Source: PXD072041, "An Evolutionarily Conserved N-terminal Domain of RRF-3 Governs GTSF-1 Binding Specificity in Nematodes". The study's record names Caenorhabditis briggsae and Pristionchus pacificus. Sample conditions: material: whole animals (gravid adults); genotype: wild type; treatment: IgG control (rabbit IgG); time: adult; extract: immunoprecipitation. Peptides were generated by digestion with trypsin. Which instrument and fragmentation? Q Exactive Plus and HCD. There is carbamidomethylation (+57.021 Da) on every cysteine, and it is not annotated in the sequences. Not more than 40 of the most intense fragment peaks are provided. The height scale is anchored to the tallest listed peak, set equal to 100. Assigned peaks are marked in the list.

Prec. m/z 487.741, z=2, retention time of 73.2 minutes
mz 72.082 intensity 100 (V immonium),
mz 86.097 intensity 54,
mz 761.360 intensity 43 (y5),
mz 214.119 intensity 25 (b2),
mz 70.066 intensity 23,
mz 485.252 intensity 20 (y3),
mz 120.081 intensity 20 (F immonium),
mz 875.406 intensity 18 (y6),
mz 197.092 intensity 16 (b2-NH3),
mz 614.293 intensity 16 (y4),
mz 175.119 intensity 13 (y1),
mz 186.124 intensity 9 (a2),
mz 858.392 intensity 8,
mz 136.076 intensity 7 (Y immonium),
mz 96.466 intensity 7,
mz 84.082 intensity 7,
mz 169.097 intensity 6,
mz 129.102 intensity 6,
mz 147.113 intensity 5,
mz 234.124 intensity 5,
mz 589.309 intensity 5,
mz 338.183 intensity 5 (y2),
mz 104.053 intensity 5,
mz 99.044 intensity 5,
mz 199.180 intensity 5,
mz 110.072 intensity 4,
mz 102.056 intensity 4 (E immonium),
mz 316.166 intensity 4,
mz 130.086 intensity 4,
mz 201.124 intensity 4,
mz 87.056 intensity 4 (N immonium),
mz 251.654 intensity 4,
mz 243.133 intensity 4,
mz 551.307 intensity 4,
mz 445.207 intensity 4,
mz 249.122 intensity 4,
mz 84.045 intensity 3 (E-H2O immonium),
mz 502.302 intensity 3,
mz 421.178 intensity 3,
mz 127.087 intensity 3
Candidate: VNFEFYR (confidence 0.99)
Mods: none; Chemical formula: C47H63N11O12; Explained intensity: 62%; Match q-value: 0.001; Organism: Pristionchus pacificus; Residues whose order the peaks leave open: none